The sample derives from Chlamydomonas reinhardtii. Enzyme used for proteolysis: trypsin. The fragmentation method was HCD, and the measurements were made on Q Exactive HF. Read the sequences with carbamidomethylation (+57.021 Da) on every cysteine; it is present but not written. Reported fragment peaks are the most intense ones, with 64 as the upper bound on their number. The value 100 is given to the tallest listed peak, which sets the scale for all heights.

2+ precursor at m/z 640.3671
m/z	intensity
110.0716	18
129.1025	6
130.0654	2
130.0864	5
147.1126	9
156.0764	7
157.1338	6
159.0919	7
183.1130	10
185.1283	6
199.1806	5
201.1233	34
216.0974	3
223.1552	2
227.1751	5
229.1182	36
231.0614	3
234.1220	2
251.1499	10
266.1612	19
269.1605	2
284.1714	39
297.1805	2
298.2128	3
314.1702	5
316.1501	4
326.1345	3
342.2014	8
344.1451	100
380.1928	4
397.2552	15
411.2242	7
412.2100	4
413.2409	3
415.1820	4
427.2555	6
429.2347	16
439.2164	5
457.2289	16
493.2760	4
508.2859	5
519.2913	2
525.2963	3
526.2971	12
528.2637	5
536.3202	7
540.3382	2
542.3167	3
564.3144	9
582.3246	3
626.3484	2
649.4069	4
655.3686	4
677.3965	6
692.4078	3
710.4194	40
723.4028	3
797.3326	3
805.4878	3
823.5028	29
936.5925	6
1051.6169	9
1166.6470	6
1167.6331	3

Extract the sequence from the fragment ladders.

The precursor's neutral mass is 1278.720 Da, given m/z 640.3671 and charge 2+.

y ladder, read from the C-terminal end, beginning with water plus a proton (19.018):
y1 147.1126: +128.0948 = K
y2 284.1714: +137.0588 = H
y3 397.2552: +113.0838 = L/I
y4 526.2971: +129.0419 = E
y6 710.4194: +184.1223 = a gap that may be A + L/I (this step gives no order)
y7 823.5028: +113.0834 = L/I
y8 936.5925: +113.0897 = L/I
y9 1051.6169: +115.0244 = D
y10 1166.6470: +115.0301 = D
Remainder from the last y ion to MH+: 113.08 = L/I

The b-ion series, read from the N-terminus, with a start of 1.007 (one proton):
b2 229.1182: +228.1109 = a gap that may be D + L/I, or E + V, or M + P (this step gives no order)
b3 344.1451: +115.0269 = D
b4 457.2289: +113.0838 = L/I

Reading, N- to C-terminus: LDDLL[184.1223 Da]ELHK (unresolved stretches are given as masses). I and L are not distinguished.

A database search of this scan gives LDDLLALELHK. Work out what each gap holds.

The gap of 184.1223 is AL, calculated 184.121.
Calculated mass 1278.718 Da; observed 1278.720 Da.

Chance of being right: 99%
Peak identities:
imm. H 110.0716
y1-H2O 129.1025
y1-NH3 130.0864
y1 147.1126
int LA-CO 157.1338
int LA 185.1283
int LL-CO 199.1806
a2 201.1233
int LH-CO 223.1552
int LL 227.1751
b2 229.1182
int DD 231.0614
int LH 251.1499
y2-H2O 266.1612
y2 284.1714
int LLA 298.2128
int ALE 314.1702
a3 316.1501
b3-H2O 326.1345
int DLL 342.2014
b3 344.1451
int ELH 380.1928
y3 397.2552
int DLLA 413.2409
int LALE 427.2555
a4 429.2347
b4-H2O 439.2164
b4 457.2289
int LELH 493.2760
y4-H2O 508.2859
y4 526.2971
y6-H2O 692.4078
y6 710.4194
y7-H2O 805.4878
y7 823.5028
y8 936.5925
y9 1051.6169
y10 1166.6470